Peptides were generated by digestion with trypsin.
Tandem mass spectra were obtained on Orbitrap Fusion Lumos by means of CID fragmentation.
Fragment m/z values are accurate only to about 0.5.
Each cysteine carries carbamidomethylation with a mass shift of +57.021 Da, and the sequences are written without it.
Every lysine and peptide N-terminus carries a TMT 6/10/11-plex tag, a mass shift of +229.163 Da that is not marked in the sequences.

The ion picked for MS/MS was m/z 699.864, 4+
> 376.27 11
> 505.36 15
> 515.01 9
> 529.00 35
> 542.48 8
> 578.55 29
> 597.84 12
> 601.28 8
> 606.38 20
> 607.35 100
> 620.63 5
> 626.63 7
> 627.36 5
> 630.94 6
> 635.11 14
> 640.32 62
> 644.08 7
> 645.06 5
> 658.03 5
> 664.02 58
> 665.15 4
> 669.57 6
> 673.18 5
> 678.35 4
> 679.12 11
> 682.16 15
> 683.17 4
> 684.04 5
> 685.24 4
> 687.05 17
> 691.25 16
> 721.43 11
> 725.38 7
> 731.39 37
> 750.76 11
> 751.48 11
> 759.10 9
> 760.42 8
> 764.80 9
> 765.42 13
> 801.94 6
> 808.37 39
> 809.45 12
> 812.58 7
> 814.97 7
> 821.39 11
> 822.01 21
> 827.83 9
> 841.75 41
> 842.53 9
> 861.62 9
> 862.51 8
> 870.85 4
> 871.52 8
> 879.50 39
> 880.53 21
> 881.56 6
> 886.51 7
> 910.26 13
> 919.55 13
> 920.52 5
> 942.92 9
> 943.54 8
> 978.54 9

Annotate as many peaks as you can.
376.27 (y1+), 505.36 (y2+), 606.38 (y3+), 721.43 (y4+), 808.37 (y5+), 879.50 (y6+), 978.54 (y7+), 821.39 (y12++), 691.25 (b4+), 919.55 (b6+), 529.00 (b7++), 578.55 (b8++), 635.11 (b9++), 678.35 (b10++), 841.75 (b12++), 910.26 (b13++), 607.35 (b13+++), 664.02 (b15+++), 731.39 (b17+++), 640.32 (b14+++ or y9++), 764.80 (y11++ or b18+++), 809.45 (y5+ isotope), 880.53 (y6+ isotope), 920.52 (b6+ isotope)

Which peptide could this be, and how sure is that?
1. TLSCLDHVISYYHVASDTEK, 99%

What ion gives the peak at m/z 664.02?
The ion b15+++ gives the peak at m/z 664.02; it corresponds to the first 15 residues (TLSCLDHVISYYHVA), charge 3+.